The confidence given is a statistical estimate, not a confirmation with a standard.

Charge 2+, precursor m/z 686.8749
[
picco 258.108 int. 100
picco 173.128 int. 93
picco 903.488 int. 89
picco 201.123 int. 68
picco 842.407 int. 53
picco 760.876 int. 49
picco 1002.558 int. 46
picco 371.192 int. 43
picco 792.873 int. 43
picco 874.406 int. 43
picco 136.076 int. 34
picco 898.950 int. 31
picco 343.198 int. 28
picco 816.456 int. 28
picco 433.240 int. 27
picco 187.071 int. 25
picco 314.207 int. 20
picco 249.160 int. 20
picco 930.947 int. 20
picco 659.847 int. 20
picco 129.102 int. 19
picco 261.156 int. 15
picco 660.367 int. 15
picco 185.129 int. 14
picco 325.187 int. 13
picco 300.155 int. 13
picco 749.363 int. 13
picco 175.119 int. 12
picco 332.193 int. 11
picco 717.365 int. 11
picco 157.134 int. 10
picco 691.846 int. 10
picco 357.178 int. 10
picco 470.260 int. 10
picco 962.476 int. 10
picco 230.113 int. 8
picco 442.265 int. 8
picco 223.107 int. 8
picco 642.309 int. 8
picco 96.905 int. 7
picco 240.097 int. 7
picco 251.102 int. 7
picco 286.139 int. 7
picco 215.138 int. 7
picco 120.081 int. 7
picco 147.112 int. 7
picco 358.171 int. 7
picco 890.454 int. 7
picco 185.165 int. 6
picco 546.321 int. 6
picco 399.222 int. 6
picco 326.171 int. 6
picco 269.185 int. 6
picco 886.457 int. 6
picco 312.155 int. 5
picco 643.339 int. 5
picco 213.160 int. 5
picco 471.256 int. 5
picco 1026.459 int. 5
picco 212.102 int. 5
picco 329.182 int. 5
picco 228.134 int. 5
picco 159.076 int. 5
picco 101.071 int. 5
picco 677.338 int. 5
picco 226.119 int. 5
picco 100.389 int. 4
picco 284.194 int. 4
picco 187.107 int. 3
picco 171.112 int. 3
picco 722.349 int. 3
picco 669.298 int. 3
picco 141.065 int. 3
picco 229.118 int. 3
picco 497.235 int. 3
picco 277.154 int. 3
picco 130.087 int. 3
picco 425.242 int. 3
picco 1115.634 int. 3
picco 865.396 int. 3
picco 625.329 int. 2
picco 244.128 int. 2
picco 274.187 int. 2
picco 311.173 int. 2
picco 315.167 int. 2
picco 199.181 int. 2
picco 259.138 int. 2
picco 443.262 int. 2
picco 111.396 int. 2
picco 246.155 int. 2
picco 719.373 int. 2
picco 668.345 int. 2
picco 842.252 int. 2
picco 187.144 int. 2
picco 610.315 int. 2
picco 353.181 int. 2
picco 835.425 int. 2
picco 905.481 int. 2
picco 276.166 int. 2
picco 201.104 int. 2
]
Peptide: ADALVSGVNITANK
Match confidence: 99%
Error: -0.4 ppm
Matched intensity: 42%
Observed mass: 1371.735 Da
Fragment ions: 129.10: y1-H2O, 130.09: y1-NH3, 147.11: y1, 159.08: a2, 187.07: b2, 230.11: a3, 240.10: b3-H2O, 244.13: y2-NH3, 258.11: b3, 261.16: y2, 284.19: int. ALV, 300.16: int. DAL, 311.17: int. NIT-H2O, 315.17: y3-NH3, 329.18: int. NIT, 332.19: y3, 343.20: a4, 353.18: b4-H2O, 358.17: int. SGVN, 371.19: b4, 399.22: int. DALV, 433.24: y4, 442.27: a5, 470.26: b5, 546.32: y5, 643.34: y6-NH3, 660.37: y6, 816.46: y8, 886.46: y9-NH3, 903.49: y9, 1002.56: y10, 1115.63: y11

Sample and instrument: The sample: organism: cyanobacterial consortium (Candidatus Phormidium alkaliphilum with heterotrophic bacteria); material: cell pellet; treatment: 13C-bicarbonate (2% 13C); setting: stirred photobioreactor, 16:8 h light:dark. The proteins had been digested by trypsin. Recorded with HCD fragmentation (instrument: Q Exactive).